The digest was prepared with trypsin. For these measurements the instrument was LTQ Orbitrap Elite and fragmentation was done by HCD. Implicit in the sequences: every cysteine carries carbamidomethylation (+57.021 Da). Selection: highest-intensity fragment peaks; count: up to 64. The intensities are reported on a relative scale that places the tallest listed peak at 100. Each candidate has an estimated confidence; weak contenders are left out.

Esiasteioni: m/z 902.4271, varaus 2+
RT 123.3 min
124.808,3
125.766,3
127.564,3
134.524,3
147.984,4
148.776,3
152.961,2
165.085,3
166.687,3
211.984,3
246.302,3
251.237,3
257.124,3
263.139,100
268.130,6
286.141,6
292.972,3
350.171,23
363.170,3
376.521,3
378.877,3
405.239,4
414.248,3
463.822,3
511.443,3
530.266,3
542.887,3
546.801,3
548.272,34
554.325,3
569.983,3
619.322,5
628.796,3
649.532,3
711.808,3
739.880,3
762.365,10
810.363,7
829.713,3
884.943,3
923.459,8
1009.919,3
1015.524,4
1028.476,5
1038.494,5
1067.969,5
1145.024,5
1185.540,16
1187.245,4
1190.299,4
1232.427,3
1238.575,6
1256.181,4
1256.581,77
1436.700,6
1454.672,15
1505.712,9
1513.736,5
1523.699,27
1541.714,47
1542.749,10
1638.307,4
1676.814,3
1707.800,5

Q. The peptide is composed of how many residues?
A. The peptide is 15 residues long.

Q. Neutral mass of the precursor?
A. 1802.840 Da, obtained as 2 × (m/z − 1.00728).

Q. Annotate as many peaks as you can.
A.
263.139,y2 +PF
350.171,y3 +S
548.272,y5 +PT
810.363,b6
1185.540,b9 +IDF
1256.581,b10 +A
628.796,b10²⁺
1454.672,b12 +PT
1541.714,b13 +S
530.266,y5-H2O
1238.575,b10-H2O
1523.699,b13-H2O
268.130,int. PTS-H2O
286.141,int. PTS

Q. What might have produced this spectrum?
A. LDSEK(succ)HIDFAPTSPF (confidence 0.90)

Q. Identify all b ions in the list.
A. b6, b9, b10, b12 and b13.

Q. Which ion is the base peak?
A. m/z 263.139: y2, the last 2 residues (PF), charge 1+.